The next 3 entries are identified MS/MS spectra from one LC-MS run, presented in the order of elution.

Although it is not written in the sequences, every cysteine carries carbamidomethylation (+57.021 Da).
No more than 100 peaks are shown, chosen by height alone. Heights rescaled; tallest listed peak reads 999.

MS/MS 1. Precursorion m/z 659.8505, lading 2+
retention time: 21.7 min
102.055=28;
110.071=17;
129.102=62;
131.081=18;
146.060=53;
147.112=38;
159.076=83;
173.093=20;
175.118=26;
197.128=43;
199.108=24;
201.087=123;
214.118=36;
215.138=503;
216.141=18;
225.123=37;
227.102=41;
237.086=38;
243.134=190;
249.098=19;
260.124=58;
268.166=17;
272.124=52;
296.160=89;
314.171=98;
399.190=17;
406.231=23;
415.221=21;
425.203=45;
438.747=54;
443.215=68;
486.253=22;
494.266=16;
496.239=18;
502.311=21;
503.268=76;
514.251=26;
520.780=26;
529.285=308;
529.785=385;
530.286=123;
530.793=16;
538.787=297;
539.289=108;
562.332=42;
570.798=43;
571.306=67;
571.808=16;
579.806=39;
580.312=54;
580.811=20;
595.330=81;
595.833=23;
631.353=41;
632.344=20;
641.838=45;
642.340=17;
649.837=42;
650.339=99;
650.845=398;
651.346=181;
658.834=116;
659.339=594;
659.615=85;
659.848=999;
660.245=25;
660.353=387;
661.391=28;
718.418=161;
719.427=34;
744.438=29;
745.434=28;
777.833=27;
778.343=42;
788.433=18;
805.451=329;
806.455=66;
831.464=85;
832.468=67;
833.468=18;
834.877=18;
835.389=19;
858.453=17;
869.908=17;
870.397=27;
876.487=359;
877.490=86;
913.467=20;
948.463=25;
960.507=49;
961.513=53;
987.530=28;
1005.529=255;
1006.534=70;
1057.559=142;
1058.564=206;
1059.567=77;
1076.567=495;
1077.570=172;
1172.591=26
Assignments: y1+ +K (147.112); y4+ +TGT (406.231); y5+ +R (562.332); y7+ +GV (718.418); y8+ +S (805.451); y9+ +A (876.487); y9++ (438.747); y10+ +E (1005.529); y10++ (503.268); y11+ +A (1076.567); y11++ (538.787); y12++ +I (595.330); b2+ +EI (243.134); b3+ +A (314.171); b4+ +E (443.215); b5+ +A (514.251); b9+ (913.467); b12+ +TGT (1172.591); y1-H2O+ (129.102); y8-NH3+ (788.433); y10-H2O+ (987.530); y10-H2O++ (494.266); y11-H2O+ (1058.564); y11-H2O++ (529.785); b2-H2O+ (225.123); b3-H2O+ (296.160); b4-H2O+ (425.203); b5-H2O+ (496.239); a1+ (102.055); a2+ (215.138); a4+ (415.221); a5+ (486.253); prec-H2O++ (650.845); prec++ (659.848); AS-CO internal (131.081); AS internal (159.076); AE-CO internal (173.093); AE internal (201.087); TGT internal (260.124); AEA internal (272.124); a2+ isotope (216.141); y11-H2O++ isotope (530.286); y11++ isotope (539.289); y12++ isotope (595.833); prec-H2O++ isotope (651.346); prec++ isotope (660.353); y7+ isotope (719.427); y8+ isotope (806.455); y9+ isotope (877.490); y10+ isotope (1006.534); y11-H2O+ isotope (1059.567); y11+ isotope (1077.570)
Interpretation: EIAEASGVRTGTK - 99%
Bond coverage: 9 of 12

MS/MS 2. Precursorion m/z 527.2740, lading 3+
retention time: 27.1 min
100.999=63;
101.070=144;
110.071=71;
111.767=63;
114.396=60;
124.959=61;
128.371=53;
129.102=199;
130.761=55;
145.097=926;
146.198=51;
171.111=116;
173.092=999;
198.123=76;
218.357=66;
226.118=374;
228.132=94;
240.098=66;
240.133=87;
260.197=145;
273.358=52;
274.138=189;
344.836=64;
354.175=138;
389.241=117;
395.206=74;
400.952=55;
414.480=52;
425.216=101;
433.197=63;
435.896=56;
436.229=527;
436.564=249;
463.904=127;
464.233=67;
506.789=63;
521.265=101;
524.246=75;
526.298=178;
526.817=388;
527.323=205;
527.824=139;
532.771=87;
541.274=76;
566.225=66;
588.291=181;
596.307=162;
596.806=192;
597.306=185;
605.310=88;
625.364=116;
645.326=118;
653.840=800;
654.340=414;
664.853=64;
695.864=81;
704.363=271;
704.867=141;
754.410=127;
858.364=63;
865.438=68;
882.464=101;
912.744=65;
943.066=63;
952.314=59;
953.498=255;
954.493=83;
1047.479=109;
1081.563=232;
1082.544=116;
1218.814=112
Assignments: y2+ +KL (260.197); y3+ +E (389.241); y5+ +VH (625.364); y6+ +E (754.410); y7+ +Q (882.464); y8+ +A (953.498); y9+ +Q (1081.563); y10++ +Q (605.310); y11++ +P (653.840); y11+++ (436.229); y12++ +T (704.363); b2+ +TA (173.092); b3+ +T (274.138); y7-NH3+ (865.438); y9-NH3++ (532.771); y10-H2O++ (596.307); y10-NH3++ (596.806); y11-NH3++ (645.326); a2+ (145.097); prec-H2O+++ (521.265); PQ-CO internal (198.123); PQ internal (226.118); PQQ internal (354.175); PQQA internal (425.216); immonium Q (101.070); immonium H (110.071); y11+++ isotope (436.564); y10-NH3++ isotope (597.306); y11++ isotope (654.340); y12++ isotope (704.867); y8+ isotope (954.493)
Interpretation: TATPQQAQEVHEKL - 99%
Bond coverage: 10 of 13

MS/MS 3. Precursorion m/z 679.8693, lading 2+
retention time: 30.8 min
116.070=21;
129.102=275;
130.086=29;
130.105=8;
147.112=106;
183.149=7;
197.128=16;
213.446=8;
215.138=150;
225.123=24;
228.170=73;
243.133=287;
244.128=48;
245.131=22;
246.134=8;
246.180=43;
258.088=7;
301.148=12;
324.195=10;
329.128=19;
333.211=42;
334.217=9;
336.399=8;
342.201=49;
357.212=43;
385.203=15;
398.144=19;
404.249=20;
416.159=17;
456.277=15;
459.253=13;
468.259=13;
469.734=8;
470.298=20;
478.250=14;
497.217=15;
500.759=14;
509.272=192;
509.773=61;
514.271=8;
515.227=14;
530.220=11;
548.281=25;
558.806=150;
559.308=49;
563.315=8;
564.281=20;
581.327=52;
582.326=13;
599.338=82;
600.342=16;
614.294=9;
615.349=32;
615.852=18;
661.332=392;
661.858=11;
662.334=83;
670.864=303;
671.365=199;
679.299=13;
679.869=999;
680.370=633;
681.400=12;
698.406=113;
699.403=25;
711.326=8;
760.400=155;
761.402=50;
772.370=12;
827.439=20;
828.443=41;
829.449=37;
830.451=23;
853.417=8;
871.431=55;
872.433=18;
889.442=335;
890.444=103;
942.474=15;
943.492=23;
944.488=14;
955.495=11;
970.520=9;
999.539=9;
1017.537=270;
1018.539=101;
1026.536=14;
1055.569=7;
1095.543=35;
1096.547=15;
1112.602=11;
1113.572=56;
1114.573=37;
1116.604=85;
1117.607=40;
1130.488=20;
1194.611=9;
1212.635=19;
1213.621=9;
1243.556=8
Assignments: y1+ +K (147.112); y2+ +V (246.180); y3+ +S (333.211); y4+ +A (404.249); y5+ +C (564.281); y6+ +P (661.332); y7+ +V (760.400); y8+ +E (889.442); y9+ +K (1017.537); y9++ (509.272); y10+ +V (1116.604); y10++ (558.806); y11++ +L (615.349); b2+ +EL (243.133); b3+ +V (342.201); b4+ +K (470.298); b5+ +E (599.338); b6+ +V (698.406); b8+ +PC (955.495); b8++ (478.250); b11+ +ASV (1212.635); y1-H2O+ (129.102); y1-NH3+ (130.086); y2-H2O+ (228.170); y8-H2O+ (871.431); y9-NH3++ (500.759); b2-H2O+ (225.123); b3-H2O+ (324.195); b5-H2O+ (581.327); b8-NH3++ (469.734); b10-H2O+ (1095.543); b10-H2O++ (548.281); b11-H2O+ (1194.611); a2+ (215.138); prec-H2O++ (670.864); prec++ (679.869); VP internal (197.128); PC internal (258.088); PCA internal (329.128); VKE internal (357.212); PCAS internal (416.159); VKEV internal (456.277); PCASV internal (515.227); y1-H2O+ isotope (130.105); y3+ isotope (334.217); y9++ isotope (509.773); y10++ isotope (559.308); b5-H2O+ isotope (582.326); b5+ isotope (600.342); y11++ isotope (615.852); y6+ isotope (662.334); prec-H2O++ isotope (671.365); prec++ isotope (680.370); b6+ isotope (699.403); y7+ isotope (761.402); y8-H2O+ isotope (872.433); y8+ isotope (890.444); y9+ isotope (1018.539); b10-H2O+ isotope (1096.547); y10+ isotope (1117.607)
Interpretation: ELVKEVPCASVK - 99%
Bond coverage: 11 of 11

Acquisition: Derived from Homo sapiens. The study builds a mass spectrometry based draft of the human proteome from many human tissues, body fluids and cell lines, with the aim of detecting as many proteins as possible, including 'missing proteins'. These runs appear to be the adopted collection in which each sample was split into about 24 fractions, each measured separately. Fragmentation by HCD.